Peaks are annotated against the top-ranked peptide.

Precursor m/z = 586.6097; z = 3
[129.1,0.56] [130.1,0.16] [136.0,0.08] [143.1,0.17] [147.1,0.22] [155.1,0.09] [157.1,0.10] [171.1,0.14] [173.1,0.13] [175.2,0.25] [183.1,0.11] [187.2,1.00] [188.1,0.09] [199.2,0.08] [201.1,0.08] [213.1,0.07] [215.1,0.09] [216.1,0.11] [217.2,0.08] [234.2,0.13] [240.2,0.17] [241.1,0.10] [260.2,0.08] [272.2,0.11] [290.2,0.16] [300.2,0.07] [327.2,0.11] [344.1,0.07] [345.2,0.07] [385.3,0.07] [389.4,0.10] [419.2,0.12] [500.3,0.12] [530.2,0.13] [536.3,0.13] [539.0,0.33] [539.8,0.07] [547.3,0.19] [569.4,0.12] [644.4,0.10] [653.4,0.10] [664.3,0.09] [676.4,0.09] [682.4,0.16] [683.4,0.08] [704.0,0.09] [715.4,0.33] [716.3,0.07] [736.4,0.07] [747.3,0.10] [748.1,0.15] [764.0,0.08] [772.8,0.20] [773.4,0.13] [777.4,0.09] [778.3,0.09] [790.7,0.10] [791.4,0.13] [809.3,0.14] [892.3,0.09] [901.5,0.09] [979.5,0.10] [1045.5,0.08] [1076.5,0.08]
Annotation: 155.1: a2, 175.2: y1, 183.1: b2, 272.2: y2-H2O, 290.2: y2, 389.4: y6^2, 419.2: y3, 539.0: y9^2, 547.3: y4, 569.4: b5, 676.4: y5, 682.4: b6, 683.4: b6 isotope, 777.4: y6, 892.3: y7, 979.5: y8, 1076.5: y9
Top candidate: [Dehydrated]-EAEEKLPSDTEKEDR (high, 99%)
PTMs: dehydration on the N-terminus
Monoisotopic mass: 1756.8115 Da
Error: -2.4 ppm
Share of listed intensity explained: 26%
Cleavages seen: 11 of 14
Protein: Reticulon-4 (Rtn4, Q99P72)
Protein positions: 946-960
Protein's organism: Mus musculus
Observed mass: 1756.807 Da
Order not shown by the fragments: E1-A2, E3-K5

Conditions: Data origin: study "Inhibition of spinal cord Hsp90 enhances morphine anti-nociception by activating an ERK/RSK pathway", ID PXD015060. Organism of origin: Mus musculus. Recorded for this sample: material: spinal cord lysate; extract: SDS-PAGE gel slice, in-gel trypsin digest. Run on Orbitrap Fusion Lumos. MS2 resolution: low (0.5 m/z tolerance).